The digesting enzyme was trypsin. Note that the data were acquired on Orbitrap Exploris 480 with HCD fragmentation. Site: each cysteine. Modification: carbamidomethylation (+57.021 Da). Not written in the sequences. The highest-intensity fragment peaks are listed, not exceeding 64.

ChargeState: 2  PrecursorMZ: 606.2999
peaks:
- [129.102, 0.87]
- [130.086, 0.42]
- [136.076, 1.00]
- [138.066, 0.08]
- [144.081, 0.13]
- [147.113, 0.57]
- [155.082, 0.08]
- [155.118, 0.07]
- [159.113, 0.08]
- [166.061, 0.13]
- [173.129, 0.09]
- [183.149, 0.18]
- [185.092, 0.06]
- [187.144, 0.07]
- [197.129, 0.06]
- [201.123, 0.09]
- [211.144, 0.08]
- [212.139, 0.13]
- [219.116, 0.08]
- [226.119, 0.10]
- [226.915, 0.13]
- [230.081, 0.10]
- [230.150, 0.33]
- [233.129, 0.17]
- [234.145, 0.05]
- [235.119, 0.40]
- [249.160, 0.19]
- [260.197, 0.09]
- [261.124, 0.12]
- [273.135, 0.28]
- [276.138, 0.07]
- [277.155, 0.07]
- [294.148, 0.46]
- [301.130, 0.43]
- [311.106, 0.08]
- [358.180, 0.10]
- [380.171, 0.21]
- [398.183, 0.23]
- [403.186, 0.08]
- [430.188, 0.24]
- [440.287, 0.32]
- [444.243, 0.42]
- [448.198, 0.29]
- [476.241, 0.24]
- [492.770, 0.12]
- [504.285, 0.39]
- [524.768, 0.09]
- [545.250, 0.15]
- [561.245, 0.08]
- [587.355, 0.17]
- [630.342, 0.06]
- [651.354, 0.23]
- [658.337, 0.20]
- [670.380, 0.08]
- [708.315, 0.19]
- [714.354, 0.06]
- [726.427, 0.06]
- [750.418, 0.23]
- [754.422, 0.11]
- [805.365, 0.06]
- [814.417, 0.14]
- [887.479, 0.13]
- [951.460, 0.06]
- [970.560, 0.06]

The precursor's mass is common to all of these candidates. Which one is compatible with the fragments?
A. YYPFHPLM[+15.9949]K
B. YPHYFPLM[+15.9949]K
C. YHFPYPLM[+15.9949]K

B, i.e. YPHYFPLM[+15.9949]K.

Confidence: 0.99
Labelled peaks:
y1-H2O+: 129.102
y1-NH3+: 130.086
imm(Y): 136.076
y1+: 147.113
y2-CH4SO+: 230.150
a2+: 233.129
b2+: 261.124
y2-H2O+: 276.138
y2+: 294.148
internal PLM[+15.9949]: 358.180
b3-H2O+: 380.171
b3+: 398.183
b6++: 403.186
y4-CH4SO+: 440.287
y7-CH4SO++: 444.243
internal HYF: 448.198
y7++: 476.241
y8-CH4SO++: 492.770
y4+: 504.285
y8++: 524.768
internal PHYF: 545.250
b4+: 561.245
y5-CH4SO+: 587.355
y5+: 651.354
b5+: 708.315
y6-CH4SO+: 750.418
b6+: 805.365
y6+: 814.417
y7-CH4SO+: 887.479